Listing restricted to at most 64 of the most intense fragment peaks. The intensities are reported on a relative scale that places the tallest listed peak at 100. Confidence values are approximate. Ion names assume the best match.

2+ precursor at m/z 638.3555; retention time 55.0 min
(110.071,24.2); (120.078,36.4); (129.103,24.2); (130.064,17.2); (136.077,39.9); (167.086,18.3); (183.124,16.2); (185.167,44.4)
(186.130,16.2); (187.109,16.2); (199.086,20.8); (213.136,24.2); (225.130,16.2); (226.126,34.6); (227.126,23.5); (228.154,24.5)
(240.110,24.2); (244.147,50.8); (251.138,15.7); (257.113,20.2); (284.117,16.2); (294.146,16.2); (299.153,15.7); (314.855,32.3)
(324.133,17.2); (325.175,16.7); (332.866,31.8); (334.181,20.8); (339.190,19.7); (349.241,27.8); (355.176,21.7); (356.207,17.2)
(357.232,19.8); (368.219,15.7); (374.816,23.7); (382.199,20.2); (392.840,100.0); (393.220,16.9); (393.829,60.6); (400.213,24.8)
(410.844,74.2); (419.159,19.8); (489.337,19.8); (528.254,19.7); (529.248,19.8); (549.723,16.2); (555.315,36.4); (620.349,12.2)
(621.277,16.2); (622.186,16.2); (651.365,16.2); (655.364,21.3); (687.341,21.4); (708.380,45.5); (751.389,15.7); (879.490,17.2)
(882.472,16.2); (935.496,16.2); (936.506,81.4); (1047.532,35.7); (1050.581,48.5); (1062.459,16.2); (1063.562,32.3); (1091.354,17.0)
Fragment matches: 708.380 -> y6 | 185.167 -> a2 | 120.078 -> immonium F | 1063.562 -> y10 | 935.496 -> y9
Match: VIQGAVSGEFLR
Conf.: 0.90
Competing matches: -
Mods: none; Elemental formula: C57H94N16O17; Precursor error: -1.4 ppm; Matched intensity: 10%; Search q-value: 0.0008; Taxon: Corynebacterium glutamicum; Observed mass: 1274.696 Da; Residues the ladder does not order: V1-I2, G4-V6, S7-R12

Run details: Sample source (organism): Corynebacterium glutamicum ATCC 13032. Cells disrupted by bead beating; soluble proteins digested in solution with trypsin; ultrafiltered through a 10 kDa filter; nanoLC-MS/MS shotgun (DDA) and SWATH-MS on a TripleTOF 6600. The sample: strain: ATCC 13032; genotype: wild type; material: cells; medium: glucose minimal medium; time: late exponential phase; treatment: regular iron; dose: 36 µM iron. Digestion enzyme: trypsin. The mass spectrometer used for acquisition was TripleTOF 6600.